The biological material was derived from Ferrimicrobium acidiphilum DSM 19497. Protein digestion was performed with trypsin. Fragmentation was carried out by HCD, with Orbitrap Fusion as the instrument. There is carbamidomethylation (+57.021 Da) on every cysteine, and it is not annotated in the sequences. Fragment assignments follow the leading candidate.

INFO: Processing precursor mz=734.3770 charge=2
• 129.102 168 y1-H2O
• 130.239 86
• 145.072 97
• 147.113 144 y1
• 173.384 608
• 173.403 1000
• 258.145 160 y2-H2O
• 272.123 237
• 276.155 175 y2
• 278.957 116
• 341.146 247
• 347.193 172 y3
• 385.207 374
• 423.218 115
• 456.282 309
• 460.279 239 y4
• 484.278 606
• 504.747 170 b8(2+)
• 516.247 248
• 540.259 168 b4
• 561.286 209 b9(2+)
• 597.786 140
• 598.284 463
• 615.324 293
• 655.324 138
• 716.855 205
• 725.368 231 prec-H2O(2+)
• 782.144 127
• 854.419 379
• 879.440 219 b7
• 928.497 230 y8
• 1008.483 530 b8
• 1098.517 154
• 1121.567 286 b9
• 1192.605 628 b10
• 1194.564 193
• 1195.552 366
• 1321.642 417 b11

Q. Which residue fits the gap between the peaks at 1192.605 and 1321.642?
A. They sit 129.037 apart, and that matches glutamate (E) (residue mass 129.043).

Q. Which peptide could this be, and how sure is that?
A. YRGYPIEQ[Deamidated]LAEK (prob. 99%)